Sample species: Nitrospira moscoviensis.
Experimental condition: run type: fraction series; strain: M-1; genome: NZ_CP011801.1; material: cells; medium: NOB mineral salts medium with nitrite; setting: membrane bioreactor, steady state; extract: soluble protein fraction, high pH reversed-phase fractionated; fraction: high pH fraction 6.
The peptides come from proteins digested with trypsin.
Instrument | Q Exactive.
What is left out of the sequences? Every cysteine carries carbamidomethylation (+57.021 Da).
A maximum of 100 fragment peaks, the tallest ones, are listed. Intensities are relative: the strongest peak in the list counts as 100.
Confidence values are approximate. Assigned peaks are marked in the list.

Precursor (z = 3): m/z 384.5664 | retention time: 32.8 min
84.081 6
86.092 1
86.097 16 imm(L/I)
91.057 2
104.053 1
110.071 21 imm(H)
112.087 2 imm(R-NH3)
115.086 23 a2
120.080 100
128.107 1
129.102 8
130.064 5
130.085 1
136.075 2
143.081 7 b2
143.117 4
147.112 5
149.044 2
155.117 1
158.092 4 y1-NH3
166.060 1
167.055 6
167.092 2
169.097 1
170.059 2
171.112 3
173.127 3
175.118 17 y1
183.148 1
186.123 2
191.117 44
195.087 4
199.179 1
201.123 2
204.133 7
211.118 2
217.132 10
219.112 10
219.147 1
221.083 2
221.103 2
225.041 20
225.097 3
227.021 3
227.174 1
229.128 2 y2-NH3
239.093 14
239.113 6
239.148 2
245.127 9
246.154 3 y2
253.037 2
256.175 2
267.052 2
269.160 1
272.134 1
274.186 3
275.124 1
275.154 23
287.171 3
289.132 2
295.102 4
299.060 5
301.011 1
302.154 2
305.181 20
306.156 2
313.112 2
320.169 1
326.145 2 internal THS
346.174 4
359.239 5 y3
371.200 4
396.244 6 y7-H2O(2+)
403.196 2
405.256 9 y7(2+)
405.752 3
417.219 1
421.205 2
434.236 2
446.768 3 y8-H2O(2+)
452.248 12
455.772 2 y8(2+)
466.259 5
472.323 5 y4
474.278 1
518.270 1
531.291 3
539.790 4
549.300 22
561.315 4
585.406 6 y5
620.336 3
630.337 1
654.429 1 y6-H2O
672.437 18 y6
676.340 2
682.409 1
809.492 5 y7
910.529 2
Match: AAVTHSLLLAR
Confidence: 0.99
Modifications: none; Calculated mass: 1150.6822 Da; Precursor error: -4.2 ppm; Share of listed intensity explained: 25%; From protein: HTH cro/C1-type domain-containing protein (NITMOv2_3131, A0A0K2GEZ4); Taxon: Nitrospira moscoviensis; Measured neutral mass: 1150.677 Da
Probably co-isolated: FAPFTGK, 2+, precursor 384.21. Ions: y1 147.112, y2 204.133, b2 219.112, y3 305.181, y4 452.248, y5 549.300, y6 620.336